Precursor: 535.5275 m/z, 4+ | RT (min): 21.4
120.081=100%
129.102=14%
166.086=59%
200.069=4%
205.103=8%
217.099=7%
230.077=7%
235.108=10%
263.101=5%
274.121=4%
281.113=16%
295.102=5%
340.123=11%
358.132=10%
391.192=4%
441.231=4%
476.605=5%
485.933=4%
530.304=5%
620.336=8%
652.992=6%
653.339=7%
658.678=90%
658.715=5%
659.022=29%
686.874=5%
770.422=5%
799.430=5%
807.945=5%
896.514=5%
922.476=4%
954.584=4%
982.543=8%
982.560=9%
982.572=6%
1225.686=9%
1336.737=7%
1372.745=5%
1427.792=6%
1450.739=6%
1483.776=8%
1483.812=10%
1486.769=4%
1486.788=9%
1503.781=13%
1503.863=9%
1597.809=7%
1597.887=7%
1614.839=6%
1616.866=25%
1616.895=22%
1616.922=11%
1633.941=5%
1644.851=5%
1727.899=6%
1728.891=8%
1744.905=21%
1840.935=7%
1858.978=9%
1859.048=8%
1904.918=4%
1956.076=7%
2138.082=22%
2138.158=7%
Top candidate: NSKFHRVIKDFMIQGGDF (prob. 0.99)
Mods: none
Monoisotopic mass: 2138.0731 Da
Mass error: +3.6 ppm
Intensity explained: 61%
Backbone bonds with an ion: 9 of 17
From protein: Peptidyl-prolyl cis-trans isomerase B (PPIB, P23284)
Position in protein: 90-107
Species: Homo sapiens
Neutral mass: 2138.081 Da
Explained peaks:
* 120.081 = imm. F
* 166.086 = y1
* 230.077 = internal GGD
* 263.101 = y2-H2O
* 281.113 = y2
* 358.132 = internal QGGD
* 391.192 = internal KDF
* 441.231 = internal FHR
* 620.336 = b16+++
* 658.678 = b17+++
* 659.022 = b17+++ iso1
* 686.874 = b11++
* 770.422 = b6
* 982.560 = b8
* 1225.686 = b10
* 1372.745 = b11
* 1486.769 = b12-NH3
* 1503.781 = b12
* 1616.866 = b13
* 1644.851 = y14-H2O
* 1727.899 = b14-NH3
* 1728.891 = b14-NH3 iso1
* 1744.905 = b14
* 1840.935 = b16-H2O
* 1858.978 = b16

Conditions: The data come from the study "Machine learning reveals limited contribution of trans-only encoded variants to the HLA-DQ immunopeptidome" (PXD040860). The sample was obtained from Homo sapiens. HLA-DQ affinity purification with SPVL3 antibody from cell pellets, acid elution, offline C18 RP-HPLC fractionation at pH 2 (2-min fractions), with iRT peptides added; nanoLC C18 gradient, TripleTOF 5600, positive mode IDA with CID. The sample: run type: fraction series; strain: IHW09063; material: HLA-homozygous B lymphoblastoid cells; medium: RPMI with 15% fetal bovine serum and sodium pyruvate; extract: HLA-DQ-bound peptides (SPVL3 antibody affinity eluate); fraction: RP-HPLC fraction 23. Data were acquired on peptides that had not been treated with a protease. For these measurements the instrument was TripleTOF 5600.